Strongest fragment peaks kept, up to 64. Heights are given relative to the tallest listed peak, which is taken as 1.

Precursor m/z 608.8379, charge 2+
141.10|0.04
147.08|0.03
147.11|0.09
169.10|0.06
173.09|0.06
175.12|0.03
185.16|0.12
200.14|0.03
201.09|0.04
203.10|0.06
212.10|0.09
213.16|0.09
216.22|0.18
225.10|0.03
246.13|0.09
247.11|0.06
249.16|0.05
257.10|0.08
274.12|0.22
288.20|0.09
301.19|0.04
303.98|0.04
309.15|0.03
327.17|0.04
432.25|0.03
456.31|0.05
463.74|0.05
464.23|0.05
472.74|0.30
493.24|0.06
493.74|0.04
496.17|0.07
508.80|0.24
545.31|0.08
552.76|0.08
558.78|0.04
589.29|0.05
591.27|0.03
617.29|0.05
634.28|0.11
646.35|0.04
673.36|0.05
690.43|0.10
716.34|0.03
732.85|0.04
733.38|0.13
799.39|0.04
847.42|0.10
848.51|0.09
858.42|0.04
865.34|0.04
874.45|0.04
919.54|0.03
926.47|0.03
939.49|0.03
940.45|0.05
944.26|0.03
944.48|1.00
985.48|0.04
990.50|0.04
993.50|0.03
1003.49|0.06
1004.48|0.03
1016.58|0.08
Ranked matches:
- AEPASAPHPVLK (0.99)
Bond coverage: 7 of 11
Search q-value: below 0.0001
Protein match: GATA zinc finger domain containing 2A (GATAD2A, A0A3S5ZPD8)
Location: 494-505
Taxon: Bos taurus
Observed mass: 1215.661 Da
Order not shown by the fragments: A1-E2, S5-A6, P7-H8, V10-L11
Marked peaks: y1 147.11, a2 173.09, b2 201.09, y4 456.31, y10++ 508.80, y6 690.43, y8 848.51, b9 858.42, y9 919.54, y10 1016.58

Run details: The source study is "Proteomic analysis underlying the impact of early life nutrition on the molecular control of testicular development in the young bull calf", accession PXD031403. The sample material stems from Bos taurus. Digestion of the proteins employed trypsin. The fragmentation method was HCD, and the measurements were made on Q Exactive.